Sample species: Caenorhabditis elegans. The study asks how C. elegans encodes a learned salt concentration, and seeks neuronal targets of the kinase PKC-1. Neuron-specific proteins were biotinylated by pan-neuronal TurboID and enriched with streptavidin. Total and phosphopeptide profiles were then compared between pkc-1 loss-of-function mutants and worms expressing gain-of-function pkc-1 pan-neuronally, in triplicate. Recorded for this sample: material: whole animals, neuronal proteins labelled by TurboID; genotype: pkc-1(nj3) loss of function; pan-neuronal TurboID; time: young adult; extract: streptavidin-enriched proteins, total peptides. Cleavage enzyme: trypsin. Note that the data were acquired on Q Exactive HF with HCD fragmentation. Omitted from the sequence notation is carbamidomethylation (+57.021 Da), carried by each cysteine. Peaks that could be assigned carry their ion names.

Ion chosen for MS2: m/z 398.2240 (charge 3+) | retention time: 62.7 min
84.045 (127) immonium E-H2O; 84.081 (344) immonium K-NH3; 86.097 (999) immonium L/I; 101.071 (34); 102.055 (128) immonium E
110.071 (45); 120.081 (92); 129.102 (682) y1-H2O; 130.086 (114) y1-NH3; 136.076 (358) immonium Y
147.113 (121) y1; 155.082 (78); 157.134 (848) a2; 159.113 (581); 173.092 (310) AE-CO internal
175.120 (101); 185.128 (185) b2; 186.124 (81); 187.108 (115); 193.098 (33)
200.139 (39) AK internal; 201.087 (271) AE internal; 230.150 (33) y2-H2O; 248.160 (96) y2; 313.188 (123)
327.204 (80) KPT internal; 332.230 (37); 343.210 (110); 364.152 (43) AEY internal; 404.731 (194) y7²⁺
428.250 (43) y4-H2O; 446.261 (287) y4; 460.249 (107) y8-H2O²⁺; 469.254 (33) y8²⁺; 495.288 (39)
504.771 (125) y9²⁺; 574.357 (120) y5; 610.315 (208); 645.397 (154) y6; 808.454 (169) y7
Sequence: ALAEYAKPTTK (high)
Modified residues: none | Formula: C54H89N13O17 | Theoretical neutral mass: 1191.6499 Da | Explained intensity: 78% | Bonds covered: 8 of 10 | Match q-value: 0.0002 | Protein match: Malate dehydrogenase, cytoplasmic (mdh-1, Q9UAV5) | Organism: Caenorhabditis elegans | Observed mass: 1191.650 Da | Residues the ladder does not order: A1-L2, P8-T9